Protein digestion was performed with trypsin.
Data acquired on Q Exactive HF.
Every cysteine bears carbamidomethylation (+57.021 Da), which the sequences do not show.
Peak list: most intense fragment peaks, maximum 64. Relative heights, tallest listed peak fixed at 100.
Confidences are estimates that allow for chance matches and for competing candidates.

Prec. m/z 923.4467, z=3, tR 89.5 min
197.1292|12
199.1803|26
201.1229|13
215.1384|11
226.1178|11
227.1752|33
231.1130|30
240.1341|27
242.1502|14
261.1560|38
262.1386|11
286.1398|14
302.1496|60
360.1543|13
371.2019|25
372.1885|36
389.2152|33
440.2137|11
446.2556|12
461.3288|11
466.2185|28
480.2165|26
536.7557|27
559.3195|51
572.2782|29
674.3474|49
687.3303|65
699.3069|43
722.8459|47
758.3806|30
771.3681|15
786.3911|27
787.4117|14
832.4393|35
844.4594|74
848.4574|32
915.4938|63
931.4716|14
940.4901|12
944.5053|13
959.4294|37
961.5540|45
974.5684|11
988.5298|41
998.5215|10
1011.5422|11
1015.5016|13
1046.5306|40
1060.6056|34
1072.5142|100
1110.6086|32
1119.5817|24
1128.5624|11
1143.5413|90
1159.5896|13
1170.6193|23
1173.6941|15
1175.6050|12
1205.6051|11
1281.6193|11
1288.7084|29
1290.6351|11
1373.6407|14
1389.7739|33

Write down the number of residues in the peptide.
Number of residues: 26.

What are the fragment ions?
261.1560: y2 +NK
389.2152: y3 +Q
559.3195: y5 +GI
674.3474: y6 +D
844.4594: y8 +GL
915.4938: y9 +A
1046.5306: y10 +M
360.1543: b3 +FPD
699.3069: b7
959.4294: b9 +PY
1072.5142: b10 +L
1143.5413: b11 +A
1290.6351: b12 +F
371.2019: y3-H2O
372.1885: y3-NH3
1373.6407: b13-H2O
226.1178: internal PGA
242.1502: internal AGL
286.1398: internal GLD

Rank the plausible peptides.
FPDPGANPYLAFTAM(+15.99)LMAGLDGIQNK, probability 90%

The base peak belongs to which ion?
The peak at m/z 1072.5142 is the ion b10, which here means the first 10 residues (FPDPGANPYL), charge 1+.

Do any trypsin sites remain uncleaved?
No missed sites.